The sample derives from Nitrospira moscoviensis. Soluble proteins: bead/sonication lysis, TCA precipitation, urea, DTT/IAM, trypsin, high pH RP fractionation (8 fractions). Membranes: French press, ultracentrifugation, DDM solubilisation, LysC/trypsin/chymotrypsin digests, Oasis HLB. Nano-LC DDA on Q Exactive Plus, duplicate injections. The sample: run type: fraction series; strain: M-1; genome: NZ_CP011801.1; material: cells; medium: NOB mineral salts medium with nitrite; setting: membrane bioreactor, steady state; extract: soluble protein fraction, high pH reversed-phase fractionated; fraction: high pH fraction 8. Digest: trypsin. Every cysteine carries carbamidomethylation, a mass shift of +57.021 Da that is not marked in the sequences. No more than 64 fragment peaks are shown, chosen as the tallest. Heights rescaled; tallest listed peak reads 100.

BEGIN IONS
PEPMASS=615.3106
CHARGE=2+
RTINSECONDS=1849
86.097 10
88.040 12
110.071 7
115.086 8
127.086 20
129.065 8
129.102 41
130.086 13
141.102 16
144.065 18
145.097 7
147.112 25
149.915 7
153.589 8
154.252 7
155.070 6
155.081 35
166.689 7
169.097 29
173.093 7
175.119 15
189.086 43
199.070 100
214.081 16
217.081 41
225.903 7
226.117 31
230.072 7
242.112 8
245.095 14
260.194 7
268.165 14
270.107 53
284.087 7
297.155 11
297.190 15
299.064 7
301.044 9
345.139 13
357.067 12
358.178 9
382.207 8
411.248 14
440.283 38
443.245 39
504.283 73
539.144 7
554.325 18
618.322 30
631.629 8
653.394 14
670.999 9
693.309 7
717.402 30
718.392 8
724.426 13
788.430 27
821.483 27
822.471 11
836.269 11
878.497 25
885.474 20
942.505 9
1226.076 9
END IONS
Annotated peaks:
86.097: imm. L/I
88.040: a1
127.086: int GP-28
129.065: int AG
129.102: y1-18
130.086: y1-17
141.102: int PA-28
145.097: int TA-28
147.112: y1
155.081: int GP
169.097: int PA
173.093: int TA
189.086: a2
199.070: b2-18
217.081: b2
226.117: int AGP
245.095: int PM[Oxidation]
260.194: y2
268.165: int PAV
270.107: b3-18
297.155: int AGPA
345.139: b4
358.178: int PM[Oxidation]I
382.207: int PAVN
411.248: y8-64^2
440.283: y4-64
443.245: y8^2
504.283: y4
554.325: y5-64
618.322: y5
653.394: y6-64
788.430: y7
821.483: y8-64
885.474: y8
942.505: y9
Hits:
* DTAGPAVNPM[Oxidation]IK [high, 99%]
Modifications: oxidation on M10
Elemental formula: C52H88N14O18S
Theoretical neutral mass: 1228.6122 Da
Bonds covered: 8 of 11
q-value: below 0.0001
Protein match: K(+)-insensitive pyrophosphate-energized proton pump (hppA, A0A0K2GGC2)
Protein positions: 659-670
Order not shown by the fragments: D1-T2, A6-V7, P9-M10